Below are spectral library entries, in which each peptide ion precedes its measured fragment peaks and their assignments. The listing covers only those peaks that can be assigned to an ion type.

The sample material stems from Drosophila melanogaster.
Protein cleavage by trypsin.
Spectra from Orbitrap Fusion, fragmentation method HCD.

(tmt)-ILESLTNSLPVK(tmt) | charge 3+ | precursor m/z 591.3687
[169.134, 5.4] (internal PV-CO)
[184.072, 3.7] (internal NS-H2O)
[197.128, 2.3] (internal PV)
[202.082, 2.7] (internal NS)
[216.098, 3.0] (internal TN)
[230.170, 13.5] (whole tag)
[286.702, 11.4] (y(3)++)
[315.259, 2.5] (a(1))
[343.254, 6.3] (b(1))
[376.275, 34.9] (y(1))
[456.338, 6.9] (b(2))
[475.344, 17.3] (y(2))
[572.397, 100.0] (y(3))
[585.380, 16.5] (b(3))
[644.418, 1.9] (a(4))
[654.402, 10.7] (b(4)-H2O)
[672.413, 32.6] (b(4))
[685.481, 2.4] (y(4))
[757.501, 4.8] (a(5))
[767.486, 7.0] (b(5)-H2O)
[772.513, 1.9] (y(5))
[785.497, 25.6] (b(5))
[868.534, 9.1] (b(6)-H2O)
[886.545, 13.8] (b(6))
[982.577, 1.7] (b(7)-H2O)
[1000.587, 5.3] (b(7))
[1059.624, 2.1] (a(8))
[1069.608, 14.5] (b(8)-H2O)
[1087.619, 7.3] (b(8))
How sure: 0.99

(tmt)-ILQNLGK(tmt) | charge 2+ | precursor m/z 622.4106
[230.170, 100.0] (whole tag)
[242.150, 3.7] (internal LQ)
[243.109, 1.5] (internal QN)
[315.260, 42.2] (a(1))
[343.254, 64.9] (b(1))
[356.193, 4.4] (internal LQN)
[376.276, 14.7] (y(1))
[428.344, 5.4] (a(2))
[433.298, 41.7] (y(2))
[456.339, 33.6] (b(2))
[546.382, 22.4] (y(3))
[556.403, 5.5] (a(3))
[584.398, 27.3] (b(3))
[613.406, 2.9] (precursor-H2O++)
[613.899, 23.0] (precursor-NH3++)
[643.398, 5.0] (y(4)-NH3)
[660.425, 35.4] (y(4))
[670.446, 5.1] (a(4))
[698.441, 29.2] (b(4))
[771.457, 11.5] (y(5)-NH3)
[783.531, 7.1] (a(5))
[788.484, 29.1] (y(5))
[811.526, 16.0] (b(5))
[868.547, 6.5] (b(6))
[884.541, 2.3] (y(6)-NH3)
[901.569, 55.4] (y(6))
How sure: 0.99

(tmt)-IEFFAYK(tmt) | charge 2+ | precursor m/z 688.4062
[120.081, 4.5] (Imm-F)
[136.076, 2.0] (Imm-Y)
[230.170, 100.0] (whole tag)
[249.123, 1.5] (internal EF-CO)
[277.118, 2.8] (internal EF)
[295.144, 1.3] (internal FF)
[315.259, 29.8] (a(1))
[343.254, 31.0] (b(1))
[366.181, 1.4] (internal FFA)
[376.275, 35.9] (y(1))
[406.176, 1.8] (internal EFF-H2O)
[424.186, 2.5] (internal EFF)
[444.302, 11.7] (a(2))
[472.297, 51.9] (b(2))
[495.224, 1.8] (internal EFFA)
[539.339, 33.7] (y(2))
[591.370, 11.8] (a(3))
[610.376, 32.9] (y(3))
[619.365, 32.7] (b(3))
[679.400, 2.2] (precursor-H2O++)
[738.439, 11.9] (a(4))
[757.445, 25.6] (y(4))
[766.434, 33.7] (b(4))
[809.477, 4.7] (a(5))
[837.471, 33.4] (b(5))
[904.513, 24.5] (y(5))
[972.540, 4.9] (a(6))
[1000.534, 11.0] (b(6))
[1015.545, 4.0] (y(6)-H2O)
[1033.556, 28.6] (y(6))
How sure: 0.99

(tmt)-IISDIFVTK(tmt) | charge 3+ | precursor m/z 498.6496
[120.081, 38.9] (Imm-F)
[201.123, 1.3] (internal IS)
[219.149, 5.4] (internal FV-CO)
[230.170, 9.9] (whole tag)
[247.144, 1.1] (internal FV)
[315.259, 3.6] (a(1))
[343.254, 9.5] (b(1))
[376.275, 21.9] (y(1))
[456.338, 6.6] (b(2))
[459.313, 1.5] (y(2)-H2O)
[477.323, 65.6] (y(2))
[525.360, 1.9] (b(3)-H2O)
[543.370, 3.6] (b(3))
[558.381, 2.4] (y(3)-H2O)
[576.392, 26.2] (y(3))
[640.387, 2.2] (b(4)-H2O)
[658.397, 100.0] (b(4))
[705.449, 1.2] (y(4)-H2O)
[723.460, 7.2] (y(4))
[743.487, 4.5] (a(5))
[771.481, 37.4] (b(5))
[890.555, 3.0] (a(6))
[918.550, 11.5] (b(6))
How sure: 0.99

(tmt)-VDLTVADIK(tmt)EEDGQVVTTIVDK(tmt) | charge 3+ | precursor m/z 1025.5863
[230.170, 100.0] (whole tag)
[301.243, 18.0] (a(1))
[329.238, 20.9] (b(1))
[376.275, 92.9] (y(1))
[444.265, 67.2] (b(2))
[491.302, 25.3] (y(2))
[529.354, 4.3] (a(3))
[557.349, 19.0] (b(3))
[590.371, 29.3] (y(3))
[640.386, 5.8] (b(4)-H2O)
[658.397, 25.1] (b(4))
[703.455, 15.1] (y(4))
[707.439, 7.6] (b(9)++)
[707.941, 8.2] (b(9)++ iso1)
[729.471, 4.2] (a(5))
[739.455, 5.8] (b(5)-H2O)
[757.465, 16.8] (b(5))
[771.961, 7.3] (b(10)++)
[804.503, 15.3] (y(5))
[828.503, 11.4] (b(6))
[836.482, 7.1] (b(11)++)
[893.995, 39.1] (b(12)++)
[905.550, 30.9] (y(6))
[922.507, 5.2] (b(13)++)
[923.009, 7.6] (b(13)++ iso1)
[943.530, 48.2] (b(7))
[986.535, 24.2] (b(14)++)
[987.037, 36.2] (b(14)++ iso1)
[1004.619, 20.1] (y(7))
[1019.916, 8.5] (precursor-NH3+++)
[1036.070, 14.0] (b(15)++)
[1036.571, 22.6] (b(15)++ iso1)
[1056.613, 7.8] (b(8))
[1066.614, 9.3] (y(15)++)
[1067.116, 16.5] (y(15)++ iso1)
[1085.601, 8.5] (b(16)++)
[1086.105, 16.5] (b(16)++ iso1)
[1103.686, 8.5] (y(8))
[1177.646, 3.9] (b(18)-H2O++)
[1178.147, 8.4] (b(18)-NH3++)
[1288.766, 19.9] (y(10))
How sure: 0.99